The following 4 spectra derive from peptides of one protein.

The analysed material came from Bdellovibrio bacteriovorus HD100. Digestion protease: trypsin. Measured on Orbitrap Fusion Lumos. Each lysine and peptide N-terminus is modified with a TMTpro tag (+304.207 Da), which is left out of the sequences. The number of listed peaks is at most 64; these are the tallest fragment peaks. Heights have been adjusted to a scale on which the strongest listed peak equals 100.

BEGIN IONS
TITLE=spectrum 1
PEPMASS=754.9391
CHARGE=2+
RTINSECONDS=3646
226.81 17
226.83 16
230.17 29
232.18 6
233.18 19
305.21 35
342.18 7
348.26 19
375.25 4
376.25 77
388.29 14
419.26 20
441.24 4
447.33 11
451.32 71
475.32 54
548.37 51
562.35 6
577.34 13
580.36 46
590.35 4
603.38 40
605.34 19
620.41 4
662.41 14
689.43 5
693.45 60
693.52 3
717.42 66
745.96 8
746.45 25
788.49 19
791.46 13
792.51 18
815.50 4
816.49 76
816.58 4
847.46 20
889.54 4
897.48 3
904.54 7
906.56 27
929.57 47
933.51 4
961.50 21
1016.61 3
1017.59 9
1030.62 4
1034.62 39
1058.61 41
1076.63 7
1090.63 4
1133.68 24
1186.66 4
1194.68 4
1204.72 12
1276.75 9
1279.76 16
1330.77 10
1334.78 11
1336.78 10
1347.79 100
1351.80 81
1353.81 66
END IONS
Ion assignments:
305.21,whole tag
419.26,b1
451.32,y1
548.37,y2
577.34,a2
605.34,b2
662.41,y3
791.46,y4
847.46,b4
904.54,y5
933.51,a5
961.50,b5
Leading candidate: NWIENPK, 99%
Probably co-isolated: AVQNVLEK, 2+, precursor 754.97. Ions: b2 475.32, y2 580.36, b3 603.38, y3 693.45, b4 717.42, y4 792.51, b5 816.49, y5 906.56, b6 929.57, y6 1034.62, b7 1058.61, y7 1133.68

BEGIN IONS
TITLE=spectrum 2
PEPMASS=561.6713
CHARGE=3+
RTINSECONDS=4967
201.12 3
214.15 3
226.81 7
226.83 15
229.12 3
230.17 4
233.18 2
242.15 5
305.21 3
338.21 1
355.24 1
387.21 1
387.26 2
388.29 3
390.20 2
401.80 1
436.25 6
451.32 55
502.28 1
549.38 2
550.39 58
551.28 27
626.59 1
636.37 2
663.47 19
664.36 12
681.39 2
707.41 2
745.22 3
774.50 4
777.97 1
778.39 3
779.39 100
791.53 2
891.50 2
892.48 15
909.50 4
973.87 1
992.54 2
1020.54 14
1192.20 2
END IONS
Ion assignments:
201.12,int DL-CO
214.15,int LQ-CO
229.12,int DL
242.15,int LQ
305.21,whole tag
355.24,int LQI
436.25,b1
451.32,y1
550.39,y2
551.28,b2
636.37,a3
663.47,y3
664.36,b3
774.50,y4-NH3
779.39,b4
791.53,y4
892.48,b5
992.54,a6
1020.54,b6
Leading candidate: MDLDLQIVK, 99%

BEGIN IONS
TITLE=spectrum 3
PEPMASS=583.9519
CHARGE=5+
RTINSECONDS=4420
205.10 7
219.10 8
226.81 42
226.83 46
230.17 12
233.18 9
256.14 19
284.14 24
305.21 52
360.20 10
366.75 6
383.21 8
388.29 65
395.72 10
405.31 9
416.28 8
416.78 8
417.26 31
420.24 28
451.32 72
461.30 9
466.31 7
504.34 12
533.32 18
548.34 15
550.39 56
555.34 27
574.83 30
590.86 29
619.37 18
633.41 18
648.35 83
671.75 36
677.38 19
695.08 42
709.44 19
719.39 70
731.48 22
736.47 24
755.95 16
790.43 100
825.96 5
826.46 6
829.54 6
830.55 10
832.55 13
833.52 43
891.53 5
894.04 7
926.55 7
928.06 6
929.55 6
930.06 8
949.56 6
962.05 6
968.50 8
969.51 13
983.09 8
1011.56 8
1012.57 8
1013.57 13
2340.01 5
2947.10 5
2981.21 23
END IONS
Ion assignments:
256.14,int PW-CO
284.14,int PW
305.21,whole tag
383.21,int PWV
417.26,y4²⁺
420.24,b1
451.32,y1
504.34,int AK
533.32,b2
548.34,int KD
550.39,y2
619.37,int AKD
633.41,y5²⁺
648.35,b3
671.75,y9³⁺
677.38,int KDE
695.08,b11³⁺
709.44,y10³⁺
719.39,b4
736.47,y3
790.43,b5
825.96,b10²⁺
826.46,b10²⁺ isotope
833.52,y4
Leading candidate: DLDAALAKDEKPWVK, 99%

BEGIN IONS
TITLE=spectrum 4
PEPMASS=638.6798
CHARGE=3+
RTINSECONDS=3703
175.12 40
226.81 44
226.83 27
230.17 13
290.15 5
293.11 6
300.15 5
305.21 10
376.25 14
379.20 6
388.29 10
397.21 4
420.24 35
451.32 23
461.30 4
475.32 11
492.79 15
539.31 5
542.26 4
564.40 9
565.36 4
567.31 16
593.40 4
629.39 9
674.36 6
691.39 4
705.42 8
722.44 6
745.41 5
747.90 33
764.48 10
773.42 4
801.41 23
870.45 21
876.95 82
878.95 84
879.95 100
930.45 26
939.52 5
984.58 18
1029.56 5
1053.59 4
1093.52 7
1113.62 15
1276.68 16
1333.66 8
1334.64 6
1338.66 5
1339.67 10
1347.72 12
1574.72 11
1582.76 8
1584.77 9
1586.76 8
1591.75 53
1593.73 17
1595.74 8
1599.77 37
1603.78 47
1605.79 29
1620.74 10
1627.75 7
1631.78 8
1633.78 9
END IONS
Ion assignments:
175.12,y1
290.15,y2
305.21,whole tag
420.24,b1
492.79,y5²⁺
539.31,a2
567.31,b2
674.36,y8²⁺
705.42,y3-NH3
722.44,y3
747.90,y9²⁺
773.42,a4
801.41,b4
930.45,b5
984.58,y5
1093.52,b6
1113.62,y6
1276.68,y7
1347.72,y8
Leading candidate: DFAYEYVKDR, 99%

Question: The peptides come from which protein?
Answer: Putative membrane protein (Bd0152, Q6MRD6).

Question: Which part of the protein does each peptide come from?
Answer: MDLDLQIVK (187-195), DFAYEYVKDR (341-350), NWIENPK (364-370), DLDAALAKDEKPWVK (375-389).

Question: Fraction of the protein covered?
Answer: 41/397 residues (10%).